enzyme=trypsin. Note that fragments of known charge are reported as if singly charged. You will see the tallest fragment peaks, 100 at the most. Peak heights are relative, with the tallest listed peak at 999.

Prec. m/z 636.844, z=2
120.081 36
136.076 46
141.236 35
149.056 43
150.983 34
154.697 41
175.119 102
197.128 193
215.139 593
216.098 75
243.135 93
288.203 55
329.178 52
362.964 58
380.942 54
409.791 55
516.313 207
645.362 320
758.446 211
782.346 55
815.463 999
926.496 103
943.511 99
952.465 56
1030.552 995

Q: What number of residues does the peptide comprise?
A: 11 residues long.

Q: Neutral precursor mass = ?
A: 1271.673 Da, where the mass equals 2 times (m/z − 1.00728).

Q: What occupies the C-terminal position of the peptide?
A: Arginine (R).

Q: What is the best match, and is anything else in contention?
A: ELSQGLEDLIR [99%]

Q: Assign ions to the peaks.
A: y1 (175.12), y2 (288.20), y4 (516.31), y5 (645.36), y6 (758.45), y7 (815.46), y9 (1030.55), b2 (243.14), y8-NH3 (926.50), a2 (215.14), internal-SQ (216.10)

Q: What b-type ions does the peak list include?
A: b2.

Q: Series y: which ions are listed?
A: y1, y2, y4, y5, y6, y7 and y9.

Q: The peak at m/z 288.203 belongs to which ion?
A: m/z 288.203 is due to y2, that is, the last 2 residues (IR), charge 1+.